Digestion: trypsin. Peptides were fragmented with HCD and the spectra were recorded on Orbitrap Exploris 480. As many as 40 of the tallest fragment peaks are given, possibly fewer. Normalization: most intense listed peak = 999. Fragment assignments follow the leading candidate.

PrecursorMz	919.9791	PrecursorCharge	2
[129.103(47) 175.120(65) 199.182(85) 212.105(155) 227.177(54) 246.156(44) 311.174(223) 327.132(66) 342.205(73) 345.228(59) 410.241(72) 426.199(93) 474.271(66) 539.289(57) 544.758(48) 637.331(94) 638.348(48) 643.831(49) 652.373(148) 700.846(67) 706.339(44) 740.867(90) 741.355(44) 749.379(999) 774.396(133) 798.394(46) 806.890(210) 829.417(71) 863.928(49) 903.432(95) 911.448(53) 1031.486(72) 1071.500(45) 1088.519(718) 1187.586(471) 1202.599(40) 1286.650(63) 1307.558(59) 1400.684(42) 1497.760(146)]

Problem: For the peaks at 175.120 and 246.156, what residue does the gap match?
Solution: Taking the difference yields 71.036, in agreement with alanine (A), residue mass 71.037.

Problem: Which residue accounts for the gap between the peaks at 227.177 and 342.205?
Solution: Observed 115.028, residue mass 115.027, matched to aspartate (D).

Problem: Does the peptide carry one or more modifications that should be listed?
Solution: None to report.

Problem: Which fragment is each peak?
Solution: 175.120 is y1; 199.182 is a2; 212.105 is internal-PN; 227.177 is b2; 246.156 is y2; 311.174 is internal-PNV; 327.132 is internal-DPN; 342.205 is b3; 345.228 is y3; 410.241 is internal-PNVV; 426.199 is internal-DPNV; 474.271 is y4; 544.758 is y9++; 637.331 is y5; 643.831 is y11++; 652.373 is b6; 700.846 is y12++; 740.867 is y13-NH3++; 749.379 is y13++; 774.396 is y6; 806.890 is y14++; 903.432 is y7; 911.448 is parent-NH3++; 1031.486 is y8; 1071.500 is y9-NH3; 1088.519 is y9; 1187.586 is y10; 1202.599 is b11; 1286.650 is y11; 1400.684 is y12; 1497.760 is y13

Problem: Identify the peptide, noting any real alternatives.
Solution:
  ILDPNVVGQEHYEVAR (confidence 0.99)

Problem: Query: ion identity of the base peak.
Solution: The signal at m/z 749.379 is annotated y13++: the last 13 residues (PNVVGQEHYEVAR), charge 2+.